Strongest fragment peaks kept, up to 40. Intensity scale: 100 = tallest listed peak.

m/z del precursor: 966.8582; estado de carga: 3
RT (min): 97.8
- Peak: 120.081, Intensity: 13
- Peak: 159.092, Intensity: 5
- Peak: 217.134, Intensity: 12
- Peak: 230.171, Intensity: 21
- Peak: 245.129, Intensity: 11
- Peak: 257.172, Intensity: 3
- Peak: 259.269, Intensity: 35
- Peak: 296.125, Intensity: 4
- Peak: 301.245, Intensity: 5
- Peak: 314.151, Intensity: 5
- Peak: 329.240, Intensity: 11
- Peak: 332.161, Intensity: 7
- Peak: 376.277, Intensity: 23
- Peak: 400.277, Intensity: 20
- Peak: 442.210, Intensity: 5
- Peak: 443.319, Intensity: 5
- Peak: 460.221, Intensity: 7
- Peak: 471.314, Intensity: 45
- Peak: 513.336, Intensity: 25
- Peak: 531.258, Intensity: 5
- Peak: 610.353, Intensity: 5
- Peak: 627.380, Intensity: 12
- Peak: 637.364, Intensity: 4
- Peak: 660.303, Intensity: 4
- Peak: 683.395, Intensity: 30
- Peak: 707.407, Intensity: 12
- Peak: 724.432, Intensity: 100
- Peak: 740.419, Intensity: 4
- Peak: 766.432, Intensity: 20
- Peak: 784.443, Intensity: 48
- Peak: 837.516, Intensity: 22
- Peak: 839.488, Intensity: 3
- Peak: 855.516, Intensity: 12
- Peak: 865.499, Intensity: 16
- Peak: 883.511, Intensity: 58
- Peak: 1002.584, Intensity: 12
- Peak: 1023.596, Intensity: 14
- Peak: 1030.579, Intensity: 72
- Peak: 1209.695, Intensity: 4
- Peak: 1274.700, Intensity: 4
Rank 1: [TMT6plex]-VAAPDTVFPFSQAESVWLPNHK[TMT6plex]
P(correct): 99%
Monoisotopic mass: 2897.5482 Da; Matched intensity: 93%; Taxon: Bacillus subtilis; Order not fixed by the main ion series: P4-D5, P9-F10, S11-E14, S15-V16
Interpreted peaks: Imm-F = 120.081; Imm-W = 159.092; internal FP-28 = 217.134; whole tag = 230.171; internal FP = 245.129; y2^2+ = 257.172; a1 = 301.245; internal PFS-18 = 314.151; b1 = 329.240; internal PFS = 332.161; y1 = 376.277; b2 = 400.277; a3 = 443.319; internal PFSQ = 460.221; b3 = 471.314; y2 = 513.336; internal PFSQA = 531.258; y3-17 = 610.353; y3 = 627.380; internal PFSQAE = 660.303; b5 = 683.395; y4-17 = 707.407; y4 = 724.432; b6-18 = 766.432; b6 = 784.443; y5 = 837.516; a7 = 855.516; b7-18 = 865.499; b7 = 883.511; a8 = 1002.584; y6 = 1023.596; b8 = 1030.579; y8 = 1209.695; b10 = 1274.700

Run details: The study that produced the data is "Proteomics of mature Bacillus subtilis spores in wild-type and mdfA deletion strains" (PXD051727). This one is from Bacillus subtilis PY79. The sample: strain: PY79; material: mature spores; extract: high pH reversed-phase peptide fraction; fraction: 6. For digestion, trypsin was used. Which instrument? Orbitrap Fusion.